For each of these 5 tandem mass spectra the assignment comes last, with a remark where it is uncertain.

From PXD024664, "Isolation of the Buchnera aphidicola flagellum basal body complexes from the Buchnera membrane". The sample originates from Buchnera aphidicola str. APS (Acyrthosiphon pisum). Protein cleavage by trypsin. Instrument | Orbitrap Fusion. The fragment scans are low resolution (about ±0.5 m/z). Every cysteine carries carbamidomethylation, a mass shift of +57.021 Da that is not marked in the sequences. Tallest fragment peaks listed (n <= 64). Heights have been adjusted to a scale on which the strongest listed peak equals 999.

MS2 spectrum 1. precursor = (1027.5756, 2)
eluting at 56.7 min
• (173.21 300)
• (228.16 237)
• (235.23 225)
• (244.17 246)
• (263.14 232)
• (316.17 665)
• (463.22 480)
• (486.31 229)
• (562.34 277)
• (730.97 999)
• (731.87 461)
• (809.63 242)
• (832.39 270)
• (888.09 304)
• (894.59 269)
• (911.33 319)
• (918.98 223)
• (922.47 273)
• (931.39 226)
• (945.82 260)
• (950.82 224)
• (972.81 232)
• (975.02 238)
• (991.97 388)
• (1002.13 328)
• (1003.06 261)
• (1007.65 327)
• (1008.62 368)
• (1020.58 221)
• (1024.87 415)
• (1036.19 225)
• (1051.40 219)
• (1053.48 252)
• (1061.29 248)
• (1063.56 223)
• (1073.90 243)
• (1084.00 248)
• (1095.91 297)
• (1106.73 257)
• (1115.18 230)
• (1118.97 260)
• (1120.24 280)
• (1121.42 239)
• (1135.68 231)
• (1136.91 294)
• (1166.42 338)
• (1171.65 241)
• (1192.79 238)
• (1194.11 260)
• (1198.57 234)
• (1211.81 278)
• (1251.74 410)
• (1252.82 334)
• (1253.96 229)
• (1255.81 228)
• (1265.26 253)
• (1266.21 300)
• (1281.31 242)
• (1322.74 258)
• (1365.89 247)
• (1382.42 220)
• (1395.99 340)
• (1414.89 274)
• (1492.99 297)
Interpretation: SIDFVQIDEPVLVLELPK
Conf.: very likely, 90%
Matched intensity: 19% | Bond coverage: 7 of 17 | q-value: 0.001 | Stretches of unproven order: S1-D3, Q6-I7, D8-E9, P10-L14, E15-L16, P17-K18
Fragment matches:
244.17 → y2 +PK
486.31 → y4 +EL
1007.65 → y9
1251.74 → y11 +DE
1492.99 → y13 +QI
316.17 → b3 +SID
463.22 → b4 +F
562.34 → b5 +V
173.21 → a2
1252.82 → y11 isotope

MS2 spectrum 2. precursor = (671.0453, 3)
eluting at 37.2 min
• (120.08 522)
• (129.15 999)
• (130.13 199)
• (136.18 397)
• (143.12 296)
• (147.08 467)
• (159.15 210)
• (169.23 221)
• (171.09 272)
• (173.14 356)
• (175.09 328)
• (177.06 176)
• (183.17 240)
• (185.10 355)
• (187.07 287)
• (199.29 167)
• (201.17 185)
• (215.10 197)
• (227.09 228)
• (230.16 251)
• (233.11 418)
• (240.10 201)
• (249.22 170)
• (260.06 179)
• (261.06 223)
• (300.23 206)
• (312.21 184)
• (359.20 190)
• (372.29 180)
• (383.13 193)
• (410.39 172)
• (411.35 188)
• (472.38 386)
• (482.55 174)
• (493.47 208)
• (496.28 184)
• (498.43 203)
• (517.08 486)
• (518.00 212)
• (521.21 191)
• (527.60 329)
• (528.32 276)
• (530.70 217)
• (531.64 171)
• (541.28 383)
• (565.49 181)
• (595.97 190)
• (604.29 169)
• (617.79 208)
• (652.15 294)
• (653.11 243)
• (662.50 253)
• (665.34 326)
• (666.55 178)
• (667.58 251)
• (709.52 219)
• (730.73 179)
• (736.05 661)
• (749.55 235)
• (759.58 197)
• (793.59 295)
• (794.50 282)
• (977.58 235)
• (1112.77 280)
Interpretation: KEGIIPALESSHALAYALK
Conf.: near certain, 99%
Matched intensity: 32% | Bond coverage: 9 of 18 | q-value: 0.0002 | Stretches of unproven order: K1-I5, P6-A7, L8-E9, S10-H12, Y16-A17
Fragment matches:
147.08 → y1 +K
260.06 → y2 +L
565.49 → y5 +AYA
749.55 → y7 +AL
530.70 → y10(2+) +SSH
652.15 → y12(2+) +LE
736.05 → y14(2+) +PA
541.28 → b5
709.52 → b7 +PA
667.58 → b13(2+)
759.58 → b15(2+) +LA
129.15 → y1-18
240.10 → b2-18
230.16 → a2
665.34 → p-18(3+)
136.18 → imm. Y

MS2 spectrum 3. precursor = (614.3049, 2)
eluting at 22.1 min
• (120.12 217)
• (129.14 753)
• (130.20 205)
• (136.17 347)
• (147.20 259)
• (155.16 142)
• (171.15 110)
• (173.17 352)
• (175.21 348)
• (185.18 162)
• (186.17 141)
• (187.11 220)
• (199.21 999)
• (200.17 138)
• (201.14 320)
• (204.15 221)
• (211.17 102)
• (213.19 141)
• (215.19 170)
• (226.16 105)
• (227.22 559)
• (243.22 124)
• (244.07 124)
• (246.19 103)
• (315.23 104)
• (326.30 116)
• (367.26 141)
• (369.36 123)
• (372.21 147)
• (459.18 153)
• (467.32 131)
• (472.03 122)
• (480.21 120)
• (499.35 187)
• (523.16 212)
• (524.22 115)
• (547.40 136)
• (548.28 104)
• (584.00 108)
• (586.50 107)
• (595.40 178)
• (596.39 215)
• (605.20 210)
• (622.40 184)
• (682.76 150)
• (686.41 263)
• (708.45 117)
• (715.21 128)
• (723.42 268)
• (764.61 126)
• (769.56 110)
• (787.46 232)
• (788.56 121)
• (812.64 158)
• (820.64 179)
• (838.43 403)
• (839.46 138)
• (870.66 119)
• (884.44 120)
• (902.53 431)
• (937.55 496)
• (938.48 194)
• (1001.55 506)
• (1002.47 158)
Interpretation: IIVDTYGGM[+15.9949]SR
Conf.: near certain, 99%
Matched intensity: 31% | Bond coverage: 5 of 10 | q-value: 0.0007 | Stretches of unproven order: Y6-S10
Fragment matches:
175.21 → y1 +R
686.41 → y6
787.46 → y7 +T
902.53 → y8 +D
1001.55 → y9 +V
227.22 → b2 +II
326.30 → b3 +V
884.44 → y8-18
199.21 → a2
136.17 → imm. Y
788.56 → y7 isotope
1002.47 → y9 isotope

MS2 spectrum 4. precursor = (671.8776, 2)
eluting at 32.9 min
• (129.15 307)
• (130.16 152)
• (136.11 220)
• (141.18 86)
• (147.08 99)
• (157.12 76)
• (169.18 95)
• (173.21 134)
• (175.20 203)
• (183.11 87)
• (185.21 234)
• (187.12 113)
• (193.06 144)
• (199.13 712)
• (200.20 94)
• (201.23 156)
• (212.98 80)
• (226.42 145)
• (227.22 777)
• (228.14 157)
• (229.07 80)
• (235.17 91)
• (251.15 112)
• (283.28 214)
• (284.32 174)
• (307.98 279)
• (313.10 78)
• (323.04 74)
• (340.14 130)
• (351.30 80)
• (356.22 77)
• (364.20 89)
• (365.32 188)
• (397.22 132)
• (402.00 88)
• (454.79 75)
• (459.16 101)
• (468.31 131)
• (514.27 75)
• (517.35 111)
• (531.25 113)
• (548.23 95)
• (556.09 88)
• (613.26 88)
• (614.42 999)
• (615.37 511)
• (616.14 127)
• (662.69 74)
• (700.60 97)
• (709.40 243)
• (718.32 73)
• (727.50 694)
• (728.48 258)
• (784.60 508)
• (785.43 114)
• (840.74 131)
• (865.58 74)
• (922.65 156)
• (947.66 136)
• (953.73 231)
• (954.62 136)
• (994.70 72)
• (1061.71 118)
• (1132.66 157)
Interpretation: LSVEADINGLRR
Conf.: long shot, 35%
Lower-ranked matches: none of these, likely, 65%
Fragment matches:
175.20 → y1 +R
201.23 → b2 +LS
157.12 → y1-18
183.11 → b2-18
994.70 → b10-18
173.21 → a2
728.48 → y6 or b7

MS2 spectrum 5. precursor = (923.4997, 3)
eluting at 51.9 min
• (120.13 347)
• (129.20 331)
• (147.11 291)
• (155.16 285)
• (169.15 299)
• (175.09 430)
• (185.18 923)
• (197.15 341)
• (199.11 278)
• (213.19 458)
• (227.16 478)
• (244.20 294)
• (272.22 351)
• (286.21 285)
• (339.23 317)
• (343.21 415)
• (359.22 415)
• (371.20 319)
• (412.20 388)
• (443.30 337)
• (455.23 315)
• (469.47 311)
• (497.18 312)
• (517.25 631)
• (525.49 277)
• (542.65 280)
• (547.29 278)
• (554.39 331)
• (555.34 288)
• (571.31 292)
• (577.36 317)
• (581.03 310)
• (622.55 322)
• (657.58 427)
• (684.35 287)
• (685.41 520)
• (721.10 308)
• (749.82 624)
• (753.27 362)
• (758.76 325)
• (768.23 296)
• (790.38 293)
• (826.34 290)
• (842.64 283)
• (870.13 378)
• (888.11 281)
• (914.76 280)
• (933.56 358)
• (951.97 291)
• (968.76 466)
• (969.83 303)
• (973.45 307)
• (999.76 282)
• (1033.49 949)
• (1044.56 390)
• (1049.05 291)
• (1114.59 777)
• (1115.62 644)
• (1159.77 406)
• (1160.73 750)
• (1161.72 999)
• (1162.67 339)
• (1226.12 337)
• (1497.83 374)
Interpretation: IGVLTSGGDAPGMNAAIRGVVRTALSER
Conf.: likely, 65%
Lower-ranked matches: none of these, long shot, 35%
Fragment matches:
175.09 → y1 +R
622.55 → y11(2+)
749.82 → y14(2+) +AAI
571.31 → b6
685.41 → b8 +GG
870.13 → b19(2+)
286.21 → y2-18 or b6(2+)